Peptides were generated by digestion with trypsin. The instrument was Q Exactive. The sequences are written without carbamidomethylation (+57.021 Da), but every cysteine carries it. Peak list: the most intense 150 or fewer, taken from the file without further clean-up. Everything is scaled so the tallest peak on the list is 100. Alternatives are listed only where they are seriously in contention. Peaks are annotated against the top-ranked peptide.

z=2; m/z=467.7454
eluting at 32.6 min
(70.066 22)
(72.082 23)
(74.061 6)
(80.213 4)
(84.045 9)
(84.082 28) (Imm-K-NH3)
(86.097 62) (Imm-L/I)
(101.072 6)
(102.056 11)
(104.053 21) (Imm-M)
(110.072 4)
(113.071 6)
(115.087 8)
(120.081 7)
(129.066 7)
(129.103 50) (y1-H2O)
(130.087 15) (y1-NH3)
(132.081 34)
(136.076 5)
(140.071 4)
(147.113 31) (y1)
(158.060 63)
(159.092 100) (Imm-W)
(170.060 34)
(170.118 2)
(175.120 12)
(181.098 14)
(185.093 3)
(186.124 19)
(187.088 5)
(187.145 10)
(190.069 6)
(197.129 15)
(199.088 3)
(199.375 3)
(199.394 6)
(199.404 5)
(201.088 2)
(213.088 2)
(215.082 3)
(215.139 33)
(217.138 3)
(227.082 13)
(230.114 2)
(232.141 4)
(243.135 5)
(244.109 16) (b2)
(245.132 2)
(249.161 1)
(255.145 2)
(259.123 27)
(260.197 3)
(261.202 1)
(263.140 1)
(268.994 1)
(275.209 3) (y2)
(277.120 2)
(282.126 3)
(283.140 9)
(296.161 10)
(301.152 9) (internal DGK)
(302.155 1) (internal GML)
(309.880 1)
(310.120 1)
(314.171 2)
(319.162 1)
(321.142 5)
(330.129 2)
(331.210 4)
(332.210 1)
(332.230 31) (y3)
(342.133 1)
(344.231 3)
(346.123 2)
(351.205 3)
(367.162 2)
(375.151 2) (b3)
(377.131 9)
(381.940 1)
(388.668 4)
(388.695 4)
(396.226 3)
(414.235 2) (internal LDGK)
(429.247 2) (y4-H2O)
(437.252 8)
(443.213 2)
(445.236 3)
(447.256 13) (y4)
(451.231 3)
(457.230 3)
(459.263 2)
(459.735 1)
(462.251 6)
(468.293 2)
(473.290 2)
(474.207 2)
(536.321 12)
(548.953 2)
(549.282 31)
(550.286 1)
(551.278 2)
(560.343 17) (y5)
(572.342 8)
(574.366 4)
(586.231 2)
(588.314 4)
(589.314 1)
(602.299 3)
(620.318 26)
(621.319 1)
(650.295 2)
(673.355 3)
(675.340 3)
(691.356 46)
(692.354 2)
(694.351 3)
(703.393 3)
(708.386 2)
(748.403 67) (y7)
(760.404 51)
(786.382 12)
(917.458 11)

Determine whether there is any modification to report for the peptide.
No, none to report.

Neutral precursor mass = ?
In daltons, 933.476, from (m/z − 1.00728) × 2.

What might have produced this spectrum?
1) WGMLDGKK: 0.99

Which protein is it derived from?
DJ-1/PfpI family protein (FUT82_01105, A0AAE6IWM4, Treponema phagedenis), residues 119 to 126 (other genes whose proteins hold it: 1).